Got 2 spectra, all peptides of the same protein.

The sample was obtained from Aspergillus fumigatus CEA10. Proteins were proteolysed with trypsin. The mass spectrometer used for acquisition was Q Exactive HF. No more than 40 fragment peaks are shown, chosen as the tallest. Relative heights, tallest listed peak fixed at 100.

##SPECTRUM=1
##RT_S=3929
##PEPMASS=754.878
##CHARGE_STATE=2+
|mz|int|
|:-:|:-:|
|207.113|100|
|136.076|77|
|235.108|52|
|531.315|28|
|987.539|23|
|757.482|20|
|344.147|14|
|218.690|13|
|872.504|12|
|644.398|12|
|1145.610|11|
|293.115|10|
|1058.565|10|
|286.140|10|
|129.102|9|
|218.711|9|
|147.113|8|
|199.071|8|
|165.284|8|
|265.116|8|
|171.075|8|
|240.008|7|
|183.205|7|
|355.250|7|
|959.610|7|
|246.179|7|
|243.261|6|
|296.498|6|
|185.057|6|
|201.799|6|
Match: AYESAN[+0.9840]DLLGDIVK
Confidence in the match: 0.99
Not ruled out: none
Explained peaks: y1-H2O (129.102), Imm-Y (136.076), y1 (147.113), a2 (207.113), b2 (235.108), y2 (246.179), internal-YE-CO (265.116), internal-LGD (286.140), internal-YE (293.115), internal-N[+0.9840]DL (344.147), y5 (531.315), y6 (644.398), y7 (757.482), y8 (872.504), y9 (987.539), y10 (1058.565), y11 (1145.610)

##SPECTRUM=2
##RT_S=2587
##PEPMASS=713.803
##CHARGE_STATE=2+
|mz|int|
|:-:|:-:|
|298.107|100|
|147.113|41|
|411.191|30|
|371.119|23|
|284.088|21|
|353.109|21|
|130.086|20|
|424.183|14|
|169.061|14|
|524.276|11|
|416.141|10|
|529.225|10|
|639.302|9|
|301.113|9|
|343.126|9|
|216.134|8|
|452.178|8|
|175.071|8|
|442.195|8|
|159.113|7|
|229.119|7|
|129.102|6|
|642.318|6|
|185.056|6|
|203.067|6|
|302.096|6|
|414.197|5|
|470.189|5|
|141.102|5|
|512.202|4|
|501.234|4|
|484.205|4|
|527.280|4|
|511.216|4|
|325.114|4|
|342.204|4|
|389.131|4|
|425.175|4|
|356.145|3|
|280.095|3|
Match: EGDSVDGQDLIC[+47.9847]K
Confidence in the match: 0.90
Not ruled out: none
Explained peaks: y1-H2O (129.102), y1-NH3 (130.086), y1 (147.113), b2-H2O (169.061), internal-DS-CO (175.071), internal-DS-H2O (185.056), internal-DS (203.067), internal-DL (229.119), y2-H2O (280.095), b3-H2O (284.088), y2 (298.107), internal-DGQ (301.113), b3 (302.096), internal-DLI (342.204), b4-H2O (371.119), b4 (389.131), y3 (411.191), internal-GQDL (414.197), internal-DGQD (416.141), b5-H2O (470.189), y4 (524.276), y5 (639.302)

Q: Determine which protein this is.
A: Pyruvate carboxylase (KXV57_001557, A0A8H4IDC9).

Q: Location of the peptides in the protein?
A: AYESANDLLGDIVK (906-919), EGDSVDGQDLICK (1177-1189).

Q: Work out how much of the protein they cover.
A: covered=27; length=1193 residues; coverage=2%